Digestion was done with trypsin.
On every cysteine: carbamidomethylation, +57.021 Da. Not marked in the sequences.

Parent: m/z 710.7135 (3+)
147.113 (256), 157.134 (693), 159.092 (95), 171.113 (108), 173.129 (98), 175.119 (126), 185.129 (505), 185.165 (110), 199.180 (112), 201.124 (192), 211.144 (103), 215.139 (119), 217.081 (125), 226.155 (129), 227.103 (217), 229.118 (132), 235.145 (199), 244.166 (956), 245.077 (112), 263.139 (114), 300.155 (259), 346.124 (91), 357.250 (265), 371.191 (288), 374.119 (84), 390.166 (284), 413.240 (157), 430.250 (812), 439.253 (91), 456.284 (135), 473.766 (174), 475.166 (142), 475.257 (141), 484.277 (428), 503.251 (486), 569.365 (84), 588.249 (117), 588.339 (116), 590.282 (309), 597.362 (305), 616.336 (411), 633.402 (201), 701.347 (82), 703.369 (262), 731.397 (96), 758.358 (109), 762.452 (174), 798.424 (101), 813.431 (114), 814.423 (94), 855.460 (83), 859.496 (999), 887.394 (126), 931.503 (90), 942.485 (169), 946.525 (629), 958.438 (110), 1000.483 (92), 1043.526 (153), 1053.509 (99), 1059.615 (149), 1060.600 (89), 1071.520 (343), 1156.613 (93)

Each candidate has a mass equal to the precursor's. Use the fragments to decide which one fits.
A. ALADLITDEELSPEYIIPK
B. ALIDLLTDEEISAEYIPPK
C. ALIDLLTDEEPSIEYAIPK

Option A. Matching b and y ions: 16 for A, 5 for B and 5 for C.

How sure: 99%
Fragment ions:
147.113  y1
157.134  a2
173.129  int(LS-CO)
185.129  b2
201.124  int(LS)
211.144  int(IP)
215.139  int(IT)
217.081  int(TD)
226.155  y2-H2O
227.103  int(PE)
229.118  int(DL)
244.166  y2
245.077  int(DE)
300.155  int(LAD)
346.124  int(TDE)
357.250  y3
371.191  b4
374.119  int(DEE)
390.166  int(PEY)
413.240  int(LADL)
430.250  y7(2+)
456.284  a5
473.766  y8(2+)
475.166  int(TDEE)
484.277  b5
503.251  int(PEYI)
569.365  a6
597.362  b6
616.336  int(PEYII)
633.402  y5
813.431  b8
859.496  y7
942.485  b9
946.525  y8
1043.526  a10
1053.509  b10-H2O
1059.615  y9
1071.520  b10